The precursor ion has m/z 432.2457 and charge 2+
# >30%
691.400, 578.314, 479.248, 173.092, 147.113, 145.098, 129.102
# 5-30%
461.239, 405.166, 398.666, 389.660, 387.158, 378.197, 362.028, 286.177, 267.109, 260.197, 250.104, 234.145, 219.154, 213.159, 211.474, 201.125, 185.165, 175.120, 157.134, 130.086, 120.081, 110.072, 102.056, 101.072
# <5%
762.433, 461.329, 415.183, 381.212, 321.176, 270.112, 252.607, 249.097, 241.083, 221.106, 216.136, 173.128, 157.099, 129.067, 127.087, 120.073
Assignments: 147.11 -> y1 +K, 234.15 -> y2 +S, 321.18 -> y3 +S, 378.20 -> y4 +G, 479.25 -> y5 +T, 578.31 -> y6 +V, 691.40 -> y7 +I, 762.43 -> y8 +A, 173.09 -> b2 +TA, 286.18 -> b3 +I, 129.10 -> y1-H2O, 130.09 -> y1-NH3, 216.14 -> y2-H2O, 461.24 -> y5-H2O, 145.10 -> a2, 173.13 -> int VT-CO, 185.17 -> int IV-CO, 201.13 -> int VT, 213.16 -> int IV
Sequence: TAIVTGSSK
Confidence in the match: very high
Modified residues: none; Formula: C36H66N10O14; Calculated monoisotopic mass: 862.4760 Da; Matched intensity: 70%; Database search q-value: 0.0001; Measured neutral mass: 862.477 Da; Residues whose order the peaks leave open: none

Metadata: Source organism: Bacillus subtilis subsp. subtilis str. 168. Sample details: strain: 168. Proteolysis was carried out with trypsin. Tandem mass spectra were obtained on Q Exactive.